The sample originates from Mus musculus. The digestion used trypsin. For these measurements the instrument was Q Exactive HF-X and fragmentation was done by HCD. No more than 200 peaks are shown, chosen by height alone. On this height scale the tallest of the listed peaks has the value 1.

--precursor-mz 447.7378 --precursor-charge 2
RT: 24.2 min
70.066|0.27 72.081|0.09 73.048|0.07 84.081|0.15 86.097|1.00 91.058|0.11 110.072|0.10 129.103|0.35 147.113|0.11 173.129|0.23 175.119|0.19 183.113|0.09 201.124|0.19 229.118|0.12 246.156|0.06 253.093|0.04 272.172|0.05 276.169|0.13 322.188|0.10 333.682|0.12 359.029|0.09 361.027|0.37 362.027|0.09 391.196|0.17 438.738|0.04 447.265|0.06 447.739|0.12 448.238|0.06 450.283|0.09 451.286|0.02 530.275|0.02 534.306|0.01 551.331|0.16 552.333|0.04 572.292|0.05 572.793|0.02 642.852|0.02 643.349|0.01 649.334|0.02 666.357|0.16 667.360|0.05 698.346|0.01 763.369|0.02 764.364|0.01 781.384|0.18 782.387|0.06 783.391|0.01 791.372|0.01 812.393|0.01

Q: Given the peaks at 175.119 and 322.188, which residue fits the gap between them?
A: The observed gap, 147.069, agrees with the residue mass of phenylalanine (F), 147.068.

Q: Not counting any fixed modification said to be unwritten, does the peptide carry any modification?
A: No, none to report.

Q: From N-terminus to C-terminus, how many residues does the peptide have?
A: Its length is 7 residues.

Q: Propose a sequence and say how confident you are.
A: {"LDDTKFR": "very high"}

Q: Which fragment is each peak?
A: 86.097 -> immonium L/I, 175.119 -> y1, 201.124 -> a2, 781.384 -> y6, 391.196 -> y6^2, 551.331 -> y4, 666.357 -> y5, 84.081 -> immonium K-NH3, 276.169 -> y4^2, 447.739 -> parent^2, 333.682 -> y5^2, 229.118 -> b2, 322.188 -> y2, 450.283 -> y3, 782.387 -> y6 M+1, 448.238 -> parent^2 M+1, 667.360 -> y5 M+1, 552.333 -> y4 M+1, 438.738 -> parent-H2O^2, 763.369 -> y6-H2O, 451.286 -> y3 M+1, 649.334 -> y5-NH3, 534.306 -> y4-NH3, 783.391 -> y6 M+2

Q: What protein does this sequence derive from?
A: Serine/arginine-rich splicing factor 9 (Srsf9, Q9D0B0), residues 166 to 172.

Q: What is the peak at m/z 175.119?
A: Identity of m/z 175.119: y1 - the last residue (R), charge 1+.